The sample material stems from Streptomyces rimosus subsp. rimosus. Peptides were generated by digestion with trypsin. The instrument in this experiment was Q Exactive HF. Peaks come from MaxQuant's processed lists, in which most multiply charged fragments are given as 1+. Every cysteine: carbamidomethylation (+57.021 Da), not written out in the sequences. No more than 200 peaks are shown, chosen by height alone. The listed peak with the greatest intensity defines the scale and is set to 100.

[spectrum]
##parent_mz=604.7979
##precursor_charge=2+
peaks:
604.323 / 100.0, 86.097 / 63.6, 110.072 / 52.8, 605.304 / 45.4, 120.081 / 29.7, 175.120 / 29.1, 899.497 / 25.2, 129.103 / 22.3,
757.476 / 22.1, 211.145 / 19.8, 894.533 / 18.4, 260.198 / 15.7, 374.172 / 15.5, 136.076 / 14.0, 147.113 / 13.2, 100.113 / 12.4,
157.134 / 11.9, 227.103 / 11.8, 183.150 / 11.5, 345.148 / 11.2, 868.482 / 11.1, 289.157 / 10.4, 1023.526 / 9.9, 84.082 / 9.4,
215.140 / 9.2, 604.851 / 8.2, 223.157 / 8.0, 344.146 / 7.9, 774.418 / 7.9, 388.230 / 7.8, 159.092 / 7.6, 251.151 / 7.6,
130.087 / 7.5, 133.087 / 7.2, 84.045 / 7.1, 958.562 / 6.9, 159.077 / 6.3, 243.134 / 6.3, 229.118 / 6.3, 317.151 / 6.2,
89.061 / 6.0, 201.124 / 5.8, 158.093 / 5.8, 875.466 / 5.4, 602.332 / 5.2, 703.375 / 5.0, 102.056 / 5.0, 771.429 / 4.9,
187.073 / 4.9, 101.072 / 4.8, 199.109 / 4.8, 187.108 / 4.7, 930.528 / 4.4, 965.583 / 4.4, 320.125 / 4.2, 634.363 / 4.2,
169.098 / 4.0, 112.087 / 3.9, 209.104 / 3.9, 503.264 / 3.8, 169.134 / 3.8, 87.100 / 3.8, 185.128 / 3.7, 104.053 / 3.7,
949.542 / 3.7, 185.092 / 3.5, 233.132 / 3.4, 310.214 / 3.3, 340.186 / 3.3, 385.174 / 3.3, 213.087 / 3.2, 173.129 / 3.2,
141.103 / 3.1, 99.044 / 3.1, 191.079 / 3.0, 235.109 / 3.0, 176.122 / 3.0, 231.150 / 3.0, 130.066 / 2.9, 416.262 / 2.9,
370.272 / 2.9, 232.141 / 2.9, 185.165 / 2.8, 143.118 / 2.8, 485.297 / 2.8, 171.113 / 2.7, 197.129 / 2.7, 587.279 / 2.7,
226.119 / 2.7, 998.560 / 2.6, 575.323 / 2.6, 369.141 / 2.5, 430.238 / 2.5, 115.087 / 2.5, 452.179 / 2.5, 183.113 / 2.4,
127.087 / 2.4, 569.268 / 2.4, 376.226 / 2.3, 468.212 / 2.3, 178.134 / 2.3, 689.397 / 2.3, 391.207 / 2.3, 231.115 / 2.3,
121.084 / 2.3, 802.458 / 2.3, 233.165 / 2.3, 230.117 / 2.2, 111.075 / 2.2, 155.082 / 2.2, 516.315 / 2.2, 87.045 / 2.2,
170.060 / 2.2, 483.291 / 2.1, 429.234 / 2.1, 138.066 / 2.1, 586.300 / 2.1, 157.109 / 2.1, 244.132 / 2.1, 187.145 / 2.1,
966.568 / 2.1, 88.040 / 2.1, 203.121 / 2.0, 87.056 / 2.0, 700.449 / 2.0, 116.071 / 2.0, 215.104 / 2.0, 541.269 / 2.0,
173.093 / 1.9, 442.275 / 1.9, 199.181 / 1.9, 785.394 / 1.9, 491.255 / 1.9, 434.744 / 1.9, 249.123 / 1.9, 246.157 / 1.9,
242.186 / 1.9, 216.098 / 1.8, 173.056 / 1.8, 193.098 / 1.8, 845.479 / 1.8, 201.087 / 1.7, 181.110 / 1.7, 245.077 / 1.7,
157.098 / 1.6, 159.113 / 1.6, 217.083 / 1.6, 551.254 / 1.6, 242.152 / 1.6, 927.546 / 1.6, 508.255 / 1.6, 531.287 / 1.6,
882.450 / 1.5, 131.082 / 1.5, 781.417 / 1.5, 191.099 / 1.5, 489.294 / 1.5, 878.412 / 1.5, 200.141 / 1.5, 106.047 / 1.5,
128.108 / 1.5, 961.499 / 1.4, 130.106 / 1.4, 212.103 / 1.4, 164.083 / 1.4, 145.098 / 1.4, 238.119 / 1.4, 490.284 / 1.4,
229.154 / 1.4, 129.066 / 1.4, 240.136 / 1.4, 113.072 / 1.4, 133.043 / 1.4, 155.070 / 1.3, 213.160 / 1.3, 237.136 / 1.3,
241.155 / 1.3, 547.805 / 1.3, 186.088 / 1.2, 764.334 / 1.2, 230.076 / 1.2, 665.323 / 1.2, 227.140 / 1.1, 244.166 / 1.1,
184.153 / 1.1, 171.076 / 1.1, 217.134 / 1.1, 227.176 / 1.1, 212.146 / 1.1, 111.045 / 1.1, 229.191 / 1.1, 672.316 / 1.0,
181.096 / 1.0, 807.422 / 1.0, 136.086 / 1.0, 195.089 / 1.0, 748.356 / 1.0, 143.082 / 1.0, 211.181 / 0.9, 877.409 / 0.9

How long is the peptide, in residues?
12 residues.

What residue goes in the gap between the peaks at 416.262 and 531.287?
The gap comes to 115.025. The residue that fits is aspartate (D), residue mass 115.027.

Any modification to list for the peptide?
No, nothing to report.

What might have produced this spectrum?
DAFTATADALGR
Confidence in the match: 99%

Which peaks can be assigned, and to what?
86.10 -> immonium L/I, 120.08 -> immonium F, 175.12 -> y1, 774.42 -> y8, 159.08 -> a2, 158.09 -> y1-NH3, 875.47 -> y9, 602.33 -> y6, 703.38 -> y7, 187.07 -> b2, 112.09 -> immonium R-NH3, 503.26 -> y10-NH3^2, 87.10 -> immonium L/I iso1, 176.12 -> y1 iso1, 416.26 -> y4, 232.14 -> y2, 226.12 -> ATA-H2O internal, 121.08 -> immonium F iso1, 429.23 -> y9-H2O^2, 157.11 -> y1-H2O, 244.13 -> ATA internal, 88.04 -> a1, 242.15 -> ALG internal, 531.29 -> y5